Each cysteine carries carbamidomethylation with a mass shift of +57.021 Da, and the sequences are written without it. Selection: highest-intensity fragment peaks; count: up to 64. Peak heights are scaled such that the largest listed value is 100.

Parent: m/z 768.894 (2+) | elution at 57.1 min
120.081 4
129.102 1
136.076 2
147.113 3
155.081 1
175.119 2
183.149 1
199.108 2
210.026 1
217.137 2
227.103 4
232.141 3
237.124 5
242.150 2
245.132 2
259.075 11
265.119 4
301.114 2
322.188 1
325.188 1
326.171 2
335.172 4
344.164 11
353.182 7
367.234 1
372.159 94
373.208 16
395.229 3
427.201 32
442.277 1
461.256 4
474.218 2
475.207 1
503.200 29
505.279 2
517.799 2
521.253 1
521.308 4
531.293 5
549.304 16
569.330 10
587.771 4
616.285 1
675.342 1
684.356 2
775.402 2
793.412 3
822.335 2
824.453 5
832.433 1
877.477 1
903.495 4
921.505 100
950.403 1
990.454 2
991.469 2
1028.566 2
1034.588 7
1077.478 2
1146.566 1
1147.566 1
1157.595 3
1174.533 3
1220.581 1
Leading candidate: [Gln->pyro-Glu]-QM[Oxidation]LMIPGPTPVPEK
ID confidence: very high, 99%
PTMs: cyclisation to pyroglutamate on the N-terminus and oxidation on M2; Molecular formula: C69H113N15O20S2; Bond coverage: 8 of 13; Observed mass: 1535.773 Da; Residues whose order the peaks leave open: Q1-M2, G7-T9, P10-V11, P12-E13
Fragment annotation: 129.10 = y1-H2O, 147.11 = y1, 155.08 = PG internal, 199.11 = PT internal, 217.14 = LM-CO internal, 227.10 = PE internal, 245.13 = LM internal, 259.08 = b2, 326.17 = VPE internal, 344.16 = a3, 353.18 = PGPT internal, 372.16 = b3, 373.21 = y3, 395.23 = PTPV internal, 461.26 = y9++, 475.21 = a4, 503.20 = b4, 517.80 = y10++, 549.30 = PGPTPV internal, 569.33 = y5, 616.29 = b5, 824.45 = y8, 903.50 = y9-H2O, 921.51 = y9, 1034.59 = y10, 1146.57 = b11-H2O, 1147.57 = b11-H2O 13C

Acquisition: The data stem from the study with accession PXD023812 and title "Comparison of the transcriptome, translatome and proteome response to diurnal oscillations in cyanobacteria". The sample was prepared from Synechocystis sp. PCC 6803 substr. GT-I. Conditions of this sample: strain: PCC 6803 substrain GT-I; material: cells; medium: BG-11; setting: turbidostat photobioreactor, artificial day-night light regime, 7% CO2. Proteins were cut into peptides with trypsin. Recorded with HCD fragmentation (instrument: Q Exactive HF).